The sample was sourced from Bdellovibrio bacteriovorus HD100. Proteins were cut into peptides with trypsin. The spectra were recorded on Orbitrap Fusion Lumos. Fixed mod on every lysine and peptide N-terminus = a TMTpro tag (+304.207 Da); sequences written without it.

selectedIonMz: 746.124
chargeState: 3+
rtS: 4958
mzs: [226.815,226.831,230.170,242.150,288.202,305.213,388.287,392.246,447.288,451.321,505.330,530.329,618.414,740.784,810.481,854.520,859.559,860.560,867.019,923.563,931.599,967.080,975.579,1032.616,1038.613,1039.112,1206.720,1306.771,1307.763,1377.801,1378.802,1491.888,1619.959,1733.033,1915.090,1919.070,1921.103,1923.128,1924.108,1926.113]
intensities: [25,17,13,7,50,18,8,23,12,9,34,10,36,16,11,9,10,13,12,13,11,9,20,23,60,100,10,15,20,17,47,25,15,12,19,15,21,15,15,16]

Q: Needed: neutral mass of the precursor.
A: A neutral mass of 2235.350 Da follows from (m/z − 1.00728) × 3.

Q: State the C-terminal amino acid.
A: R (arginine).

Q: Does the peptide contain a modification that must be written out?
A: Negative.

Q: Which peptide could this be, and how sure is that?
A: SLLQIATENKLEIR
Confidence: 0.99

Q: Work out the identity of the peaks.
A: y2 = 288.202 | y4 = 530.329 | y8 = 1306.771 | y9 = 1377.801 | b1 = 392.246 | b2 = 505.330 | b3 = 618.414 | b5 = 859.559 | tag ion = 305.213 | y8 M+1 = 1307.763

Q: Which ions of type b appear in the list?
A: b1, b2, b3 and b5.